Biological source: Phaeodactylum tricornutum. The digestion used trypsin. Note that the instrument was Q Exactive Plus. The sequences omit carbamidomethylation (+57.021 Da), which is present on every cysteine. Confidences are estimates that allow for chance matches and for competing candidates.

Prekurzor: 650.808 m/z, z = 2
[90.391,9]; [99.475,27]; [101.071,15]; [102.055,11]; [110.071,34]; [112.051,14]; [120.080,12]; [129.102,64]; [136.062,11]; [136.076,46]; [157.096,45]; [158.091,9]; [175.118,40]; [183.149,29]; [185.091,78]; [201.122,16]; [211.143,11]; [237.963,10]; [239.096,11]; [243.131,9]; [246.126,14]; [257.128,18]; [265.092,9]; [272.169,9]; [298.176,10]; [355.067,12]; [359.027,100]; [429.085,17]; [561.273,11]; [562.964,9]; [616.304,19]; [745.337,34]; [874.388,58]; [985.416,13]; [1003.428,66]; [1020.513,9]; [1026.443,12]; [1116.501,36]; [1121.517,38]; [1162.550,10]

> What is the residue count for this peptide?
The peptide is 11 residues long.

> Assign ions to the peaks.
175.118 y1 +R
272.169 y2 +P
616.304 y5 +SEQ
745.337 y6 +E
874.388 y7 +E
1003.428 y8 +E
1116.501 y9 +L
185.091 b2 +SP
298.176 b3 +L
158.091 y1-NH3
985.416 y8-H2O
157.096 a2
183.149 PL-CO internal
211.143 PL internal
243.131 LE internal
101.071 Imm-Q
102.055 Imm-E

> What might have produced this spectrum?
SPLEEESEQPR
P(correct): 0.90
Not ruled out: none close

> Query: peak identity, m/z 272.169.
Identity of m/z 272.169: y2 - the last 2 residues (PR), charge 1+.